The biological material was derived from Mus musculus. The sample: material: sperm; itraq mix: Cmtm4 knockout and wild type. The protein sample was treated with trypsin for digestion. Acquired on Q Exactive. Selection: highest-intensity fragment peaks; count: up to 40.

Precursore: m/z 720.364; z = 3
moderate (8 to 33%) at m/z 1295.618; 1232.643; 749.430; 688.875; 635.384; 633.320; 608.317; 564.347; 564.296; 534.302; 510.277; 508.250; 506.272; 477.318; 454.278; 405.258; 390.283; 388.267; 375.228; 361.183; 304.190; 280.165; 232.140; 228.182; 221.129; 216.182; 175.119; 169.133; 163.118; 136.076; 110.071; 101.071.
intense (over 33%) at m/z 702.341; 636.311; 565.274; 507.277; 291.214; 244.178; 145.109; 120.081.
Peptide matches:
  [+144.1021]-SEFGAPVTFSDQNASSVK[+144.1021]: confident, 99%
Modifications: an iTRAQ 4-plex tag on the N-terminus and an iTRAQ 4-plex tag on K18 | Chemical formula: C89[13C]6H147N23[15N]2O32 | Intensity explained: 52% | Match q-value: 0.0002 | Precursor neutral mass: 2158.070 Da | Stretches of unproven order: P6-Q12
Assigned peaks: 291.21 y1, 636.31 b5, 145.11 whole tag, 120.08 immonium F, 565.27 b4, 564.35 y4, 390.28 y2, 608.32 a5, 232.14 b1, 477.32 y3, 508.25 b3, 361.18 b2, 635.38 y5, 749.43 y6, 101.07 immonium Q